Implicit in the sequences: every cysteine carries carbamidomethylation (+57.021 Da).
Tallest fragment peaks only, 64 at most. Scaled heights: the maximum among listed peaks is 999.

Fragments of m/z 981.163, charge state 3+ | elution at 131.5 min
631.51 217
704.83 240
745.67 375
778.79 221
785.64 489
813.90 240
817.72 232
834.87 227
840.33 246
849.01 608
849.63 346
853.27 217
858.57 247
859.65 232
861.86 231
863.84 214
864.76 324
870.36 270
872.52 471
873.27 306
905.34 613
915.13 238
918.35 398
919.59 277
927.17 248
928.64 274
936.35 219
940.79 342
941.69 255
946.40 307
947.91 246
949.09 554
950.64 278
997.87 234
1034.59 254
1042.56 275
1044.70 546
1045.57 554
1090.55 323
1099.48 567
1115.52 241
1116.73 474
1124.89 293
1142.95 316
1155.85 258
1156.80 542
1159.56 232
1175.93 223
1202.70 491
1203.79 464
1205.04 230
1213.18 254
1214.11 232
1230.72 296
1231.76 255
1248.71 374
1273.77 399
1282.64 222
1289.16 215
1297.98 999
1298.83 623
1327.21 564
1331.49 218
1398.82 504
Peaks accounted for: {"y7": 631.51, "y8": 745.67, "y9": 858.57, "y10": 1044.70, "y11": 1115.52, "y12": 1202.70, "y13": 1273.77, "b13++": 778.79, "b14++": 834.87, "b15++": 870.36, "b18++": 1042.56, "b19++": 1099.48, "b23++": 1297.98, "y12 13C": 1203.79}
Sequence: VM[Oxidation]QQIDEDHTLTQLASAWLNLAVGGSK, high, 90%
Modified residues: oxidation on M2; Molecular formula: C127H205N35O43S; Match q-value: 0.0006; Precursor neutral mass: 2940.467 Da; Order not fixed by the main ion series: V1-Q13, L21-V23, G24-K27

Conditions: The sample analysed here came from Arabidopsis thaliana. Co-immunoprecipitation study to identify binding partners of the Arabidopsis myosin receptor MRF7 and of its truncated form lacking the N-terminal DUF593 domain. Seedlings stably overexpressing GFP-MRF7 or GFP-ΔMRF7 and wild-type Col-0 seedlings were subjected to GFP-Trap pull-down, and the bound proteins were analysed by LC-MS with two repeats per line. Recorded for this sample: strain: Col-0; material: whole seedlings; genotype: overexpression of GFP-ΔMRF7 (lacking DUF593); treatment: GFP-Trap pull-down; time: 2 weeks; medium: half-strength MS agar; extract: GFP-Trap co-immunoprecipitate, in-gel trypsin digest. enzyme=trypsin. MS2 spectra: CID, acquired on LTQ Orbitrap Velos. MS2 resolution: low (0.5 m/z tolerance).